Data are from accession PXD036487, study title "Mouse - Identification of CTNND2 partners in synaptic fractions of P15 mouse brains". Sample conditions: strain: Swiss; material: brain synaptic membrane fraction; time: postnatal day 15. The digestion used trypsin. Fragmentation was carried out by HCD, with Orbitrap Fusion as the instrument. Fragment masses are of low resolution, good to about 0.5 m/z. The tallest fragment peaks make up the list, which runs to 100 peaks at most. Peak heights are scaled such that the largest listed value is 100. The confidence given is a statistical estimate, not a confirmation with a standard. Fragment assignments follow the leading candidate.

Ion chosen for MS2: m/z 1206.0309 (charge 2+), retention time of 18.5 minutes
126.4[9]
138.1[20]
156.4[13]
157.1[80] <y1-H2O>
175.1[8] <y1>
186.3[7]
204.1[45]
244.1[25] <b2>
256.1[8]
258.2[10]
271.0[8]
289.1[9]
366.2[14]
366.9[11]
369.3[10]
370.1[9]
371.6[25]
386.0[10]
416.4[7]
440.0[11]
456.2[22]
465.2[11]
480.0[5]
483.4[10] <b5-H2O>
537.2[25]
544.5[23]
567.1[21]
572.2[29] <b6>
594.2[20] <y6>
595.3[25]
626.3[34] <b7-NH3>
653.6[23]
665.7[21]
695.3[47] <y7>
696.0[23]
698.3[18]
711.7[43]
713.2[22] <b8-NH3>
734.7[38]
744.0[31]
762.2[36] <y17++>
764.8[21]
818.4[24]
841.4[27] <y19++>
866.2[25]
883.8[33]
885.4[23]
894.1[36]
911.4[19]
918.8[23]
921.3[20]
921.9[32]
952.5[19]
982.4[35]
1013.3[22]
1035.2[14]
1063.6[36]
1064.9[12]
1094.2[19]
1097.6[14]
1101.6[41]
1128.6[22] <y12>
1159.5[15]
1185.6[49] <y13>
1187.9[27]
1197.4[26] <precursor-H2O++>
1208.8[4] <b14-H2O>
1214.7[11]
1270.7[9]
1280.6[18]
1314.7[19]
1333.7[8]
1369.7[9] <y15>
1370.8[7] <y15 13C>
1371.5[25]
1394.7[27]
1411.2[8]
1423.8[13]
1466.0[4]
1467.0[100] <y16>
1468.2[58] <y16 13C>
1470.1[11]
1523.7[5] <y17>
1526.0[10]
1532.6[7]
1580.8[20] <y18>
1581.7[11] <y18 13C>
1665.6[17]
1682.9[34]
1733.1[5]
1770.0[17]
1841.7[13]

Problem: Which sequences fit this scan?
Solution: NEGEAAASTGGPPSGSSASTTSSSSAR
Assignment confidence: 0.99